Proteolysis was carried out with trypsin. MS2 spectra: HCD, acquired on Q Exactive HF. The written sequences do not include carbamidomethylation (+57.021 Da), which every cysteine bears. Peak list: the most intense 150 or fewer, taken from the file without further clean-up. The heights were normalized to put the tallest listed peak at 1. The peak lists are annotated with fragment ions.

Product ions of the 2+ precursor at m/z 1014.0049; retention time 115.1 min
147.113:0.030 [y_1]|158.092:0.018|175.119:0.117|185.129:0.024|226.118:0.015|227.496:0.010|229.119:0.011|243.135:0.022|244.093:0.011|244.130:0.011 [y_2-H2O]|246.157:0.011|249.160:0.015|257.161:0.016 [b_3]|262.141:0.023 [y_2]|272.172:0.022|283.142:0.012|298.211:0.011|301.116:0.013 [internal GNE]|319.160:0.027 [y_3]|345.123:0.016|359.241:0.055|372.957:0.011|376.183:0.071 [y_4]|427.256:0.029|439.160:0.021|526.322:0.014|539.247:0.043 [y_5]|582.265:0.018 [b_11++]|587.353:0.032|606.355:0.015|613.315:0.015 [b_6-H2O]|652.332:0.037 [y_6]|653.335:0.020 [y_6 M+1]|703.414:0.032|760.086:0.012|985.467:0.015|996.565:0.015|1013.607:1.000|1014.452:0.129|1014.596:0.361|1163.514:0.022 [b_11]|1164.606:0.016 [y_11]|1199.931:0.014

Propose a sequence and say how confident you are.
KGATICTMGNELVLYGGDK, secure

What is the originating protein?
Dynein alpha chain, flagellar outer arm (ODA11, Q39610), residues 552 to 570 (not unique: other genes encoding it, 1).